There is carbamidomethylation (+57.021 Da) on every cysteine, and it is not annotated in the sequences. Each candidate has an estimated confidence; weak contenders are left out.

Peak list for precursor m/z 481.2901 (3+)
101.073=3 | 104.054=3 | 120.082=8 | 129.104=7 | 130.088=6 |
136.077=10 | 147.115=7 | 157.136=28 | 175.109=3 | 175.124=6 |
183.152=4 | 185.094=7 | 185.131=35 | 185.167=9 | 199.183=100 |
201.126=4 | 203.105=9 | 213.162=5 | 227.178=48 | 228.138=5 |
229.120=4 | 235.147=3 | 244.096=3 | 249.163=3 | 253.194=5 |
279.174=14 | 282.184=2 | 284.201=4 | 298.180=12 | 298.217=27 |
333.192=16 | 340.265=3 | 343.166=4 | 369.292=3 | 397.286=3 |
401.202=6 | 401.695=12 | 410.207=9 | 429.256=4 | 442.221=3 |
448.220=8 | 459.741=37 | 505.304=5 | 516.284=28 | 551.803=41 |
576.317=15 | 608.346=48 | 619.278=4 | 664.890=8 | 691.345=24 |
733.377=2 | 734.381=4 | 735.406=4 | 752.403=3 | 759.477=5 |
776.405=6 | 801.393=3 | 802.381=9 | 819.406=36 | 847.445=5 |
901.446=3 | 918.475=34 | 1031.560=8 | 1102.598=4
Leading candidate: LLLAIVQDKDSAR
P(correct): 0.99
Next best: -
Elemental formula: C63H112N18O20
Calculated mass: 1440.8300 Da
Mass error: +12.8 ppm
Share of listed intensity explained: 79%
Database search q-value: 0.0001
Source protein: Cyclic-di-AMP receptor (RAK27_12025, A0AAW9K7J5)
Protein's organism: Carnobacterium maltaromaticum
Residues the ladder does not order: S11-R13
Annotation: imm Q = 101.073, internal-LA-CO = 157.136, internal-LA = 185.131, internal-IV-CO = 185.167, a2 = 199.183, internal-IV = 213.162, b2 = 227.178, internal-VQ = 228.138, internal-QD = 244.096, internal-AIV = 284.201, internal-LLA = 298.217, y3 = 333.192, b3 = 340.265, internal-VQD = 343.166, internal-LAIV = 397.286, y7-H2O²⁺ = 401.202, y7-NH3²⁺ = 401.695, y7²⁺ = 410.207, y4 = 448.220, y8²⁺ = 459.741, y9²⁺ = 516.284, y10²⁺ = 551.803, y5 = 576.317, y11²⁺ = 608.346, y12²⁺ = 664.890, y6 = 691.345, y7-H2O = 801.393, y7-NH3 = 802.381, y7 = 819.406, y8-NH3 = 901.446, y8 = 918.475, y9 = 1031.560, y10 = 1102.598

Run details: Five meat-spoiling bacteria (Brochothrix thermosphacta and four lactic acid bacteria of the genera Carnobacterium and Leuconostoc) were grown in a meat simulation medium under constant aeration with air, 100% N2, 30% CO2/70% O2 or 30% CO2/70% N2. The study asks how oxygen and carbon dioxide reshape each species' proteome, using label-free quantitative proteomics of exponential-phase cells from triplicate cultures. The sample: material: bacterial cells; medium: meat simulation medium; time: exponential growth phase. Digestion was done with trypsin. Fragmentation: HCD; instrument: Q Exactive HF-X.